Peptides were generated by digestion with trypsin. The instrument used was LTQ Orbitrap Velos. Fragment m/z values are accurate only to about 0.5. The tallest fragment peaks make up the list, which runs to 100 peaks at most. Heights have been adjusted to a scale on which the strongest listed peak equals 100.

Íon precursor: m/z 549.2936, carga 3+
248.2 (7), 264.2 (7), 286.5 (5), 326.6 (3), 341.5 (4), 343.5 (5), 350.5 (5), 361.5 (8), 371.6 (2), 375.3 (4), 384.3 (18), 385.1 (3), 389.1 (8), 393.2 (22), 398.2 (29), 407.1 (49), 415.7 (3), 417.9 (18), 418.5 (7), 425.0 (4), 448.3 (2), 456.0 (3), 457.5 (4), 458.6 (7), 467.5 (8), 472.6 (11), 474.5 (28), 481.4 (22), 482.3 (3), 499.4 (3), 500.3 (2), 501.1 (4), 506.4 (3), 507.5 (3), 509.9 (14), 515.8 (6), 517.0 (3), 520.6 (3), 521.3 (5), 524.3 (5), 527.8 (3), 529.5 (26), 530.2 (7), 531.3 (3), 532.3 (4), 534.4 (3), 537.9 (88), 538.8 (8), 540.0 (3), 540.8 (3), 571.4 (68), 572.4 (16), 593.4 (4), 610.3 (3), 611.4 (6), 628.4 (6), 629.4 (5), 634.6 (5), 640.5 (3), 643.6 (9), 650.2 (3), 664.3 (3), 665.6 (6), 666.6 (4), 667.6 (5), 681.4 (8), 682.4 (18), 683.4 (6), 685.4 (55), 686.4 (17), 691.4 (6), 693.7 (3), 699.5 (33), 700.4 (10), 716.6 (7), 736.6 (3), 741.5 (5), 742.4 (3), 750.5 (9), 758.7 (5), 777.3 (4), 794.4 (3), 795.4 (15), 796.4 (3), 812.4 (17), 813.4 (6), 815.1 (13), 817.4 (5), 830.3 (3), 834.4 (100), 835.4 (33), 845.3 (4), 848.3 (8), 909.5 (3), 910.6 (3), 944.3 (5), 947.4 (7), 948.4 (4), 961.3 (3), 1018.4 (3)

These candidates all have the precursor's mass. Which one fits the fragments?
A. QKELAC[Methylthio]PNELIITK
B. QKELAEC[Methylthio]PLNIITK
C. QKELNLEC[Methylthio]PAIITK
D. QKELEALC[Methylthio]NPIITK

QKELEALC[Methylthio]NPIITK, choice D.

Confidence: very strong
Assignments: 248.2 [y(2)] | 398.2 [b(7)-NH3++ or b(7)-H2O++] | 407.1 [b(7)++] | 417.9 [y(7)++] | 474.5 [y(8)++ or y(4)] | 481.4 [b(8)++] | 499.4 [b(4)] | 509.9 [y(9)++] | 529.5 [b(9)-H2O++] | 537.9 [b(9)++] | 571.4 [y(5)] | 572.4 [y(5) isotope] | 628.4 [b(5)] | 643.6 [b(11)++] | 681.4 [b(6)-H2O] | 682.4 [b(6)-NH3] | 683.4 [b(6)-NH3 isotope] | 685.4 [y(6)] | 686.4 [y(6) isotope] | 699.5 [b(6)] | 700.4 [b(6) isotope] | 750.5 [b(13)++ or y(13)-H2O++] | 812.4 [b(7)] | 813.4 [b(7) isotope] | 834.4 [y(7)] | 835.4 [y(7) isotope]